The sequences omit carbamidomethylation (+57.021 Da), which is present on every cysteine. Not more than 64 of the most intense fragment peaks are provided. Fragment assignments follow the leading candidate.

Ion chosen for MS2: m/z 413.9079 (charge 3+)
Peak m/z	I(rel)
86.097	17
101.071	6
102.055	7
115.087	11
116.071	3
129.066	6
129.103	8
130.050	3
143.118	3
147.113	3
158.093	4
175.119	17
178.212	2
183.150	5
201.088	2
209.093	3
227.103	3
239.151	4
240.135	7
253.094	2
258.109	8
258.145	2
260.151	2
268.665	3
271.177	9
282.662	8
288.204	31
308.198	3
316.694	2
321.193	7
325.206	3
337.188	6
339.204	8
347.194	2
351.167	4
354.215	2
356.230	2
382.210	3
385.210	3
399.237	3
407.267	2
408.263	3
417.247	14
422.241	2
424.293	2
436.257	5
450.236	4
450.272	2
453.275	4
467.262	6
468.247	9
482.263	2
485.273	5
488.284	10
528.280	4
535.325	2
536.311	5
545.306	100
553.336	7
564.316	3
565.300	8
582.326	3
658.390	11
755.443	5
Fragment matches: {"175.12": "y1 +R", "288.20": "y2 +I", "417.25": "y3 +E", "564.32": "y4 +F", "282.66": "y4^2", "339.20": "y5^2 +I", "158.09": "y1-NH3", "271.18": "y2-NH3", "399.24": "y3-H2O", "545.31": "b4-H2O", "658.39": "b5-H2O", "468.25": "b7-NH3^2", "143.12": "a1", "86.10": "imm(L/I)", "102.06": "imm(E)"}
Best hit: (ac)-KKTYIFEIR (very high, 99%)
Formula: C59H94N14O15
Calculated monoisotopic mass: 1238.7023 Da
Error: -0.4 ppm
Backbone bonds with an ion: 5 of 8
Stretches of unproven order: K1-Y4

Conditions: The sample under study is from Borreliella burgdorferi. Conditions of this sample: run type: fraction series; strain: B31-5A4; extract: total proteome, high pH reversed-phase fractionation; fraction: fraction 12.